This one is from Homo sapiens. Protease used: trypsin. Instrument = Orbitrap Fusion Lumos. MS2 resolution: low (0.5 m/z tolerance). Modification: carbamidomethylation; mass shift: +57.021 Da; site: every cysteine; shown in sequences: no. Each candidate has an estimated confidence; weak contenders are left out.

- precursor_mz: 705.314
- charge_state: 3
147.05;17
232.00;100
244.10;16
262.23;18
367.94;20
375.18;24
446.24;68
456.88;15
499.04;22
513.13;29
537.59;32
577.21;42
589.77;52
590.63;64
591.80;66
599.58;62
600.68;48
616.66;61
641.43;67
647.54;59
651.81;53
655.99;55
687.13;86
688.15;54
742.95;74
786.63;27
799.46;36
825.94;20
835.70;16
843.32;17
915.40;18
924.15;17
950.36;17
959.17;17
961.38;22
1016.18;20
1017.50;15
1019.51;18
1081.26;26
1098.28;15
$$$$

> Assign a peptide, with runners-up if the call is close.
(-17.03)-QRGSETGSETHESDLAPSDK
Estimated probability: 0.99

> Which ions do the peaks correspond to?
147.05 y1, 244.10 y2-H2O, 262.23 y2, 446.24 y4, 577.21 b11++, 616.66 y18+++, 742.95 b14++, 799.46 b15++, 825.94 b16-H2O++, 843.32 y16-NH3++ or y16-H2O++, 915.40 b9, 924.15 y18++, 961.38 y9, 1098.28 y10

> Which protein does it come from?
Protein PRRC2A (PRRC2A, P48634), residues 1103 to 1122.

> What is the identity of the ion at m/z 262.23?
Peak at m/z 262.23, assigned y2: the last 2 residues (DK), charge 1+.

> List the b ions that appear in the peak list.
b9, b11, b14 and b15.

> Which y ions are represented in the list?
y1, y2, y4, y9, y10 and y18.